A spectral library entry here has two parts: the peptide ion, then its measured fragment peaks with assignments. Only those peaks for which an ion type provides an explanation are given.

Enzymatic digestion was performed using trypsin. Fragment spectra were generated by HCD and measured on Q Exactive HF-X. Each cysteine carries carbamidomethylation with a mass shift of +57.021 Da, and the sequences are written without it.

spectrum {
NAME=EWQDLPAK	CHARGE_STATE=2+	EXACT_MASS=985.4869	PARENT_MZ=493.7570
m/z,intensité,attribution
101.073,0.151,immonium Q
102.057,0.082,a1
129.104,0.266,y1-H2O
130.088,0.118,y1-NH3
147.115,0.286,y1
159.094,0.102,immonium W
201.126,0.092,y2-NH3
218.153,0.126,y2
288.139,0.191,a2
297.196,0.050,y3-H2O
298.123,0.355,b2-H2O
315.207,1.000,y3
327.188,0.078,y6-H2O++
357.179,0.053,int QDL
426.183,0.127,b3-H2O
428.293,0.273,y4
541.210,0.134,b4-H2O
543.321,0.370,y5
653.374,0.074,y6-H2O
654.356,0.321,y6-NH3
671.380,0.311,y6
}
Assignment confidence: 99%

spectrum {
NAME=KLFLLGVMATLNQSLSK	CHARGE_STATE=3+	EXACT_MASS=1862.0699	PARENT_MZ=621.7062
m/z,intensité,attribution
104.054,0.427,immonium M
120.082,0.630,immonium F
129.104,0.464,y1-H2O
130.088,0.105,y1-NH3
147.115,0.257,y1
200.143,0.087,int LN-CO
228.138,0.118,int LN
234.148,0.243,y2
243.111,0.096,int NQ
261.162,0.079,int LF
434.266,0.261,y4
502.345,0.125,b4
537.792,0.102,y10-H2O++
562.323,0.198,y5
615.430,0.113,b5
659.338,0.086,y6-NH3
672.456,0.393,b6
676.371,1.000,y6
771.523,0.769,b7
890.508,0.436,y8
902.570,0.337,b8
961.541,0.322,y9
}
Assignment confidence: 99%

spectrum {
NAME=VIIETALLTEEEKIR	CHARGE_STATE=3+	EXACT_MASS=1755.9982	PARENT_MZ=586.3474
m/z,intensité,attribution
173.095,0.062,int TA
175.121,0.114,y1
185.167,1.000,a2
199.183,0.139,int II-CO
213.163,0.471,b2
215.142,0.143,int LT
227.178,0.075,int II
243.137,0.193,int IE
284.128,0.085,int ETA-H2O
286.179,0.099,int TAL
288.208,0.049,y2
302.139,0.091,int ETA
326.175,0.052,int IET-H2O
344.187,0.077,int IET
399.267,0.035,int TALL
415.224,0.147,int IETA
416.303,0.052,y3
452.746,0.040,y7++
509.289,0.074,y8++
545.350,0.045,y4
565.833,0.089,y9++
601.352,0.097,y10++
642.871,0.039,y11-H2O++
651.876,0.257,y11++
674.392,0.084,y5
707.394,0.080,y12-H2O++
716.398,0.211,y12++
763.935,0.056,y13-H2O++
772.940,0.374,y13++
803.437,0.142,y6
904.485,0.419,y7
1017.571,0.338,y8
1130.655,0.128,y9
1201.694,0.070,y10
1302.744,0.080,y11
}
Assignment confidence: 99%